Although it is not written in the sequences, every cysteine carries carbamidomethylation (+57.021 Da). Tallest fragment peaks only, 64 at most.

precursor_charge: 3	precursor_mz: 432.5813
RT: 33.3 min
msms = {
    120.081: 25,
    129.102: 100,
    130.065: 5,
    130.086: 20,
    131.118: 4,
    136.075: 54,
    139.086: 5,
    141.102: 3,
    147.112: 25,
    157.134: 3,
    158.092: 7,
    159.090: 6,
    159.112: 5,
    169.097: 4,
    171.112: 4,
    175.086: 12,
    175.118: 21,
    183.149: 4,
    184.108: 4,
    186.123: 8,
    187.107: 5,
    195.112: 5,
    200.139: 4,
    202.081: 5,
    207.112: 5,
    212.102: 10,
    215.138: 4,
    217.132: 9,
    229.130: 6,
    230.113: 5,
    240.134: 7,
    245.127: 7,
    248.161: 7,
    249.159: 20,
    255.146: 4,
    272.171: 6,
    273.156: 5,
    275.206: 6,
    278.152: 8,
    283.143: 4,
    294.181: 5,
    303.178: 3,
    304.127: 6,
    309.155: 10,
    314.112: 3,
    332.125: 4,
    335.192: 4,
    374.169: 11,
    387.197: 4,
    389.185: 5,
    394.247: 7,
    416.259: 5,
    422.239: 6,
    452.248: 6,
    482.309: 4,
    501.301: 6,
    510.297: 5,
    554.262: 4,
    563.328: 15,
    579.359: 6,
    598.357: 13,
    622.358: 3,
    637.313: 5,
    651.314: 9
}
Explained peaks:
- 147.112: y1
- 275.206: y2
- 501.301: y4
- 598.357: y5
- 510.297: y9^2
- 129.102: y1-H2O
- 130.086: y1-NH3
- 249.159: a2
- 309.155: PPN internal
- 422.239: IPPN internal
- 452.248: PPEK internal
- 136.075: imm. Y
Assignment: YIPPNLPPEKK
Estimated confidence: secure
Not ruled out: none found
Calculated mass: 1294.7285 Da | Mass error: -5.0 ppm | Protein: Poly(ADP-ribose) glycohydrolase (Parg, O88622) | Position in protein: 435-445 | Organism: Mus musculus | Order not shown by the fragments: Y1-I2, P3-L6, P8-E9

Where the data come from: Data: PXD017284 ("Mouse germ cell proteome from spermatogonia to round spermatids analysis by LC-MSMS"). The analysed material came from Mus musculus. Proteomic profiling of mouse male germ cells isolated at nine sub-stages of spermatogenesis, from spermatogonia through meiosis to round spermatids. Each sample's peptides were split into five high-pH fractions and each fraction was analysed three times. Recorded for this sample: material: male germ cells; fraction: fraction 4. Enzyme: trypsin. How were the spectra acquired? On Q Exactive HF, using HCD.